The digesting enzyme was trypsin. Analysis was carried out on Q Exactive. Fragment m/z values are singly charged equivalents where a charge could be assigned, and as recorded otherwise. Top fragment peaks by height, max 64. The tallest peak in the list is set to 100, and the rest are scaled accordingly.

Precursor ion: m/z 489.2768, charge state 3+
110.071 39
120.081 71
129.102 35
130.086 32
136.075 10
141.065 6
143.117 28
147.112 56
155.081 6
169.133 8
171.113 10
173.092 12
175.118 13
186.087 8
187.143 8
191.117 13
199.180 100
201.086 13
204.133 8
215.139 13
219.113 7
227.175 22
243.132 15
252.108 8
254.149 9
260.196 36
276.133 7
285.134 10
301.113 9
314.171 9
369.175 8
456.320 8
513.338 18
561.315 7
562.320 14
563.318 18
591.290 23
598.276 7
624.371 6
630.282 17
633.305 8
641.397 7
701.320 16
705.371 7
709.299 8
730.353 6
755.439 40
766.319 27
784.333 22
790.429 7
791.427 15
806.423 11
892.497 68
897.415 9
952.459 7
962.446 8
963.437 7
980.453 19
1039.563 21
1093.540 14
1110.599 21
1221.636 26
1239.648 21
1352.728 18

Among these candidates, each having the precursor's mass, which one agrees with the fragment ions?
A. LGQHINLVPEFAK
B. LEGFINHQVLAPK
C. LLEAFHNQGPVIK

C
Number of matched b and y ions: 3 for A, 3 for B and 12 for C.

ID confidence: firm, 99%
Ions assigned:
| m/z | ion |
|---|---|
| 199.180 | a(2) |
| 120.081 | imm. F |
| 892.497 | y(8) |
| 147.112 | y(1) |
| 755.439 | y(7) |
| 110.071 | imm. H |
| 260.196 | y(2) |
| 129.102 | y(1)-H2O |
| 130.086 | y(1)-NH3 |
| 1221.636 | y(11)-H2O |
| 227.175 | b(2) |
| 1239.648 | y(11) |
| 1039.563 | y(9) |
| 1110.599 | y(10) |
| 513.338 | y(5) |
| 1352.728 | y(12) |
| 243.132 | internal LE |
| 215.139 | internal LE-CO |
| 201.086 | internal EA |
| 191.117 | internal AF-CO |
| 173.092 | internal EA-CO |
| 285.134 | internal FH |
| 314.171 | internal LEA |
| 254.149 | internal GPV |
| 456.320 | y(4) |
| 252.108 | internal HN |
| 186.087 | internal QG |
| 641.397 | y(6) |
| 219.113 | internal AF |
| 155.081 | internal GP |
| 624.371 | y(6)-NH3 |